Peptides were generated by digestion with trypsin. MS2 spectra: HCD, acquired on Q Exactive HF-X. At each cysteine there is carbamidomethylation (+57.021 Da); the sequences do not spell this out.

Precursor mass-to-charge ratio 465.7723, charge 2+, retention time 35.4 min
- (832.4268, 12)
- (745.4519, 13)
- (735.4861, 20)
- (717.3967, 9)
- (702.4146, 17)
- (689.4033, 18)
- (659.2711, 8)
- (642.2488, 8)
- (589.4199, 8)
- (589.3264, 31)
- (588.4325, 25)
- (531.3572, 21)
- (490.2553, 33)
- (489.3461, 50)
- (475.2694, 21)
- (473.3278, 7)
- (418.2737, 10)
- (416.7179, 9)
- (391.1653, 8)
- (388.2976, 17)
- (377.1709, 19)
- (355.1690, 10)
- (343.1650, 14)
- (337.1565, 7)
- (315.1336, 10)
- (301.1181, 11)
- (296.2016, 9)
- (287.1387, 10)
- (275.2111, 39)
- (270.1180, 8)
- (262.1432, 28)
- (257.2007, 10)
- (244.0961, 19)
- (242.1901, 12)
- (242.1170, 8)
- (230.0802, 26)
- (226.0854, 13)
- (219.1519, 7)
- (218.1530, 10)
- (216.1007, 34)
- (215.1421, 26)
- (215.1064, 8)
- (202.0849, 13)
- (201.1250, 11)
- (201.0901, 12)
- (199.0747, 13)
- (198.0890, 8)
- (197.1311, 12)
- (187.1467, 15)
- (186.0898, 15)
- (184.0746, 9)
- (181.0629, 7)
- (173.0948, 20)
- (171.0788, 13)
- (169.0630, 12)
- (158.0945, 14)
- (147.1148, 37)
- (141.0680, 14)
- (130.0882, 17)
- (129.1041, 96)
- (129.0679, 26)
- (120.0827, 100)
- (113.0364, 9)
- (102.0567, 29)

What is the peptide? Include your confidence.
QGEEVLKK - 98%

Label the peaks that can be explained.
129.1041 is y(1)-H2O; 275.2111 is y(2); 147.1148 is y(1); 102.0567 is E immonium; 130.0882 is y(1)-NH3; 388.2976 is y(3); 186.0898 is b(2); 158.0945 is a(2); 745.4519 is y(6); 169.0630 is b(2)-NH3; 315.1336 is b(3); 287.1387 is a(3); 257.2007 is y(2)-H2O
Apparently also in the isolation window: NDLVIDDK/2 at m/z 466.25, with 230.0802 is b(2); 262.1432 is y(2); 343.1650 is b(3); 377.1709 is y(3); 490.2553 is y(4); 589.3264 is y(5); 702.4146 is y(6)